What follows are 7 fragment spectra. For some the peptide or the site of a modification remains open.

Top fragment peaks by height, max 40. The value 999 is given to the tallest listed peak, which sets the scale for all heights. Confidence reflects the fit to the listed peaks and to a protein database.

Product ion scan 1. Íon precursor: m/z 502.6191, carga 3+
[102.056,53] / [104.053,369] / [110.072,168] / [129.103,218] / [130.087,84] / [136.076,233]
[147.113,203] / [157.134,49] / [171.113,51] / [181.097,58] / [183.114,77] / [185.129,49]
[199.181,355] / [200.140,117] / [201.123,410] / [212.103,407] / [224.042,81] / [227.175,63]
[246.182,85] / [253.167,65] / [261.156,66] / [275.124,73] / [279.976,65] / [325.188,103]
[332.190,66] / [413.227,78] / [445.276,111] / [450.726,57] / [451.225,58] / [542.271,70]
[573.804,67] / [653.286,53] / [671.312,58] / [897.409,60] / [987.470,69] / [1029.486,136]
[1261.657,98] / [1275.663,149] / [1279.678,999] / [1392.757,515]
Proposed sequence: LIIRLPEEEHTR (99%)
Fragment ions:
[102.056,53] immonium E / [104.053,369] unknown / [110.072,168] immonium H / [129.103,218] unknown / [130.087,84] unknown / [136.076,233] unknown
[147.113,203] unknown / [157.134,49] unknown / [171.113,51] unknown / [181.097,58] unknown / [183.114,77] unknown / [185.129,49] unknown
[199.181,355] a2 / [200.140,117] unknown / [201.123,410] unknown / [212.103,407] unknown / [224.042,81] unknown / [227.175,63] b2
[246.182,85] unknown / [253.167,65] unknown / [261.156,66] unknown / [275.124,73] unknown / [279.976,65] unknown / [325.188,103] unknown
[332.190,66] unknown / [413.227,78] y3 / [445.276,111] unknown / [450.726,57] unknown / [451.225,58] unknown / [542.271,70] y4
[573.804,67] unknown / [653.286,53] unknown / [671.312,58] y5 / [897.409,60] y7 / [987.470,69] unknown / [1029.486,136] unknown
[1261.657,98] y10-H2O / [1275.663,149] unknown / [1279.678,999] y10 / [1392.757,515] y11

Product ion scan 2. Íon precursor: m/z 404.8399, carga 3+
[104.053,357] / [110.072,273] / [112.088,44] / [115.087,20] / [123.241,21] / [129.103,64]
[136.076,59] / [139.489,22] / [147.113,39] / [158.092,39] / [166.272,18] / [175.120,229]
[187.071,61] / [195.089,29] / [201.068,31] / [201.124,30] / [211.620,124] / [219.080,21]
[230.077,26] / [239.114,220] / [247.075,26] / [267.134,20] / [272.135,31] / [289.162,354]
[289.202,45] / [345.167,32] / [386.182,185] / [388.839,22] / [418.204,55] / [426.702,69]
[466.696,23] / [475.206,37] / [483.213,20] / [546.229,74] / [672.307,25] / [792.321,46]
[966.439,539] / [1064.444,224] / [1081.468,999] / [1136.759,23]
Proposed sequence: MDNYRDENR (99%)
Fragment ions:
[104.053,357] immonium M / [110.072,273] unknown / [112.088,44] immonium R-NH3 / [115.087,20] unknown / [123.241,21] unknown / [129.103,64] unknown
[136.076,59] immonium Y / [139.489,22] unknown / [147.113,39] unknown / [158.092,39] y1-NH3 / [166.272,18] unknown / [175.120,229] y1
[187.071,61] unknown / [195.089,29] unknown / [201.068,31] unknown / [201.124,30] unknown / [211.620,124] unknown / [219.080,21] a2
[230.077,26] int(DN) / [239.114,220] unknown / [247.075,26] b2 / [267.134,20] unknown / [272.135,31] y2-NH3 / [289.162,354] y2
[289.202,45] unknown / [345.167,32] y5^2 / [386.182,185] unknown / [388.839,22] unknown / [418.204,55] y3 / [426.702,69] y6^2
[466.696,23] unknown / [475.206,37] y7-NH3^2 / [483.213,20] unknown / [546.229,74] unknown / [672.307,25] y5-NH3 / [792.321,46] unknown
[966.439,539] y7 / [1064.444,224] y8-NH3 / [1081.468,999] y8 / [1136.759,23] unknown

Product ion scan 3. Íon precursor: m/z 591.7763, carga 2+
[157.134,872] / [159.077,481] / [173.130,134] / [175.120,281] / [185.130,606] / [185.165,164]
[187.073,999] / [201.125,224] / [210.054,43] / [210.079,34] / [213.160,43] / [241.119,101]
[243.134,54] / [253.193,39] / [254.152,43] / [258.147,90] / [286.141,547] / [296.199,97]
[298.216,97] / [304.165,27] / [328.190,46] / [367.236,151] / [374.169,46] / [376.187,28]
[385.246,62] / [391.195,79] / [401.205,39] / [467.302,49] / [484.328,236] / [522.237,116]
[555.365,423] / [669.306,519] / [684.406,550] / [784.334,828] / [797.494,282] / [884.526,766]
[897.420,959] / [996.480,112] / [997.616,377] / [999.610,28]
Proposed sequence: DAVIDFMSER (99%)
Fragment ions:
[157.134,872] unknown / [159.077,481] a2 / [173.130,134] unknown / [175.120,281] y1 / [185.130,606] unknown / [185.165,164] int(VI-CO)
[187.073,999] b2 / [201.125,224] unknown / [210.054,43] unknown / [210.079,34] unknown / [213.160,43] int(VI) / [241.119,101] unknown
[243.134,54] unknown / [253.193,39] unknown / [254.152,43] unknown / [258.147,90] a3 / [286.141,547] b3 / [296.199,97] unknown
[298.216,97] unknown / [304.165,27] y2 / [328.190,46] int(VID) / [367.236,151] unknown / [374.169,46] y3-NH3 / [376.187,28] int(IDF)
[385.246,62] unknown / [391.195,79] y3 / [401.205,39] unknown / [467.302,49] unknown / [484.328,236] unknown / [522.237,116] y4
[555.365,423] unknown / [669.306,519] y5 / [684.406,550] unknown / [784.334,828] y6 / [797.494,282] unknown / [884.526,766] unknown
[897.420,959] y7 / [996.480,112] y8 / [997.616,377] unknown / [999.610,28] unknown

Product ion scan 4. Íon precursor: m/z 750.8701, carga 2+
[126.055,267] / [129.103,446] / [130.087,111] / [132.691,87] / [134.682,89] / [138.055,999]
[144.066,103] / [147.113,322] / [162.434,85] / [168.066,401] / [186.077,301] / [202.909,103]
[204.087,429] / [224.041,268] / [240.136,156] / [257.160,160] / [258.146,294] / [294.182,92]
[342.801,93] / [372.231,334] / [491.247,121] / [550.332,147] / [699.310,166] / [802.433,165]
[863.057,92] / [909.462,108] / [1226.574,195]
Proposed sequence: YRDYTPLTSEQK (90%)
Fragment ions:
[126.055,267] unknown / [129.103,446] y1-H2O / [130.087,111] y1-NH3 / [132.691,87] unknown / [134.682,89] unknown / [138.055,999] unknown
[144.066,103] unknown / [147.113,322] y1 / [162.434,85] unknown / [168.066,401] unknown / [186.077,301] unknown / [202.909,103] unknown
[204.087,429] unknown / [224.041,268] unknown / [240.136,156] unknown / [257.160,160] y2-H2O / [258.146,294] y2-NH3 / [294.182,92] unknown
[342.801,93] unknown / [372.231,334] unknown / [491.247,121] y4 / [550.332,147] unknown / [699.310,166] b5 / [802.433,165] y7
[863.057,92] unknown / [909.462,108] unknown / [1226.574,195] b10

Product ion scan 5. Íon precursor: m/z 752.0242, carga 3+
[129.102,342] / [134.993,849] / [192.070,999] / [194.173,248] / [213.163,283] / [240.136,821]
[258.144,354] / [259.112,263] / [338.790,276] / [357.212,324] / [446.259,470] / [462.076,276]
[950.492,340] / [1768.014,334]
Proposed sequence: GTVVIGEGEM[Oxidation]DEAPMLYIGEK (55%); or something else (45%)
Fragment ions:
[129.102,342] y1-H2O / [134.993,849] unknown / [192.070,999] unknown / [194.173,248] unknown / [213.163,283] unknown / [240.136,821] b3-H2O
[258.144,354] b3 / [259.112,263] unknown / [338.790,276] unknown / [357.212,324] b4 / [446.259,470] y4 / [462.076,276] unknown
[950.492,340] y8 / [1768.014,334] unknown

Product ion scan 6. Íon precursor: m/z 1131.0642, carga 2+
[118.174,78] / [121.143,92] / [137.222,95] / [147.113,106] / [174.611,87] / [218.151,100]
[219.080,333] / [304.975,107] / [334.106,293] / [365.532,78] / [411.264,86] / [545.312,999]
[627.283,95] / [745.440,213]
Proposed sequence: M[Oxidation]ADPTIVEEVMNAVSIPVMAK (90%)
Fragment ions:
[118.174,78] unknown / [121.143,92] unknown / [137.222,95] unknown / [147.113,106] y1 / [174.611,87] unknown / [218.151,100] y2
[219.080,333] b2 / [304.975,107] unknown / [334.106,293] b3 / [365.532,78] unknown / [411.264,86] int(PTIV) / [545.312,999] y5
[627.283,95] b6-H2O / [745.440,213] unknown

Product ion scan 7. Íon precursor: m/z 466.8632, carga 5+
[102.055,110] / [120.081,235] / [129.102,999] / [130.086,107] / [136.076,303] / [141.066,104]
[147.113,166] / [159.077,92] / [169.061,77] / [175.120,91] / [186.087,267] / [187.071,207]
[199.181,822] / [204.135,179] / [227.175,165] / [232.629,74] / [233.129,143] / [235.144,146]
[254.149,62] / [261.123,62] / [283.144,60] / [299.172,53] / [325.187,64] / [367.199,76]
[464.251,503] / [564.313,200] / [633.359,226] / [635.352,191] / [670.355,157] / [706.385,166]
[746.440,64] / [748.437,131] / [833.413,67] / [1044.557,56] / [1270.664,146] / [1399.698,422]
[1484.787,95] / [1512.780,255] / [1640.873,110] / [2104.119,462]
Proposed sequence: LIFGRGEVERLPEELKPYGK (90%)
Fragment ions:
[102.055,110] immonium E / [120.081,235] immonium F / [129.102,999] y1-H2O / [130.086,107] y1-NH3 / [136.076,303] immonium Y / [141.066,104] unknown
[147.113,166] y1 / [159.077,92] unknown / [169.061,77] unknown / [175.120,91] unknown / [186.087,267] unknown / [187.071,207] unknown
[199.181,822] a2 / [204.135,179] y2 / [227.175,165] b2 / [232.629,74] y4^2 / [233.129,143] unknown / [235.144,146] unknown
[254.149,62] unknown / [261.123,62] unknown / [283.144,60] unknown / [299.172,53] unknown / [325.187,64] unknown / [367.199,76] y3
[464.251,503] y4 / [564.313,200] unknown / [633.359,226] unknown / [635.352,191] unknown / [670.355,157] unknown / [706.385,166] unknown
[746.440,64] unknown / [748.437,131] unknown / [833.413,67] unknown / [1044.557,56] unknown / [1270.664,146] unknown / [1399.698,422] unknown
[1484.787,95] unknown / [1512.780,255] unknown / [1640.873,110] unknown / [2104.119,462] y18

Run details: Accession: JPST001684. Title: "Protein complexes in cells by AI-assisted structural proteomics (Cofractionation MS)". Sample from Bacillus subtilis subsp. subtilis str. 168. Digestion enzyme: trypsin. Acquisition was done on Q Exactive.